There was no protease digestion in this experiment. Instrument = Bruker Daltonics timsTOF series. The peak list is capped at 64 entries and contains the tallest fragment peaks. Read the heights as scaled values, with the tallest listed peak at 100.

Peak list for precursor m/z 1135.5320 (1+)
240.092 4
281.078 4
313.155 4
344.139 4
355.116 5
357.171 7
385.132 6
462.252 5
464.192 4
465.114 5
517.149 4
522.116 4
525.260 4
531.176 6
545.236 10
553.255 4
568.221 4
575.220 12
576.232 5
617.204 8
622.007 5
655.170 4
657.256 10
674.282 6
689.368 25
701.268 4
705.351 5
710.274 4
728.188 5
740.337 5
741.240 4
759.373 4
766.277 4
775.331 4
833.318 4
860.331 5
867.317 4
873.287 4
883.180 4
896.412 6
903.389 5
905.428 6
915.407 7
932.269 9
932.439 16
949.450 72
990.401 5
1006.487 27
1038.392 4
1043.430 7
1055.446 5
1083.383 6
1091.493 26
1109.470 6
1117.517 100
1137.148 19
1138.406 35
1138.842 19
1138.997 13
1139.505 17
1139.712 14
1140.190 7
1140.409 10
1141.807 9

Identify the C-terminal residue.
Tryptophan, i.e. W.

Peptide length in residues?
It contains 9 residues.

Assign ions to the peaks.
462.25 = y3 +TRW, 689.37 = y5 +QV, 905.43 = y7 +SE, 1006.49 = y8 +T, 575.22 = b5, 674.28 = b6 +V, 775.33 = b7 +T, 657.26 = b6-17, 1117.52 = parent-18, 357.17 = int. EQV, 576.23 = b5 iso1

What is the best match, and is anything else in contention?
ETSEQVTRW
Estimated probability: 99%
Runners-up: nothing close

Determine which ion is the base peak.
m/z 1117.517 is due to parent-18, that is, the whole peptide after loss of water.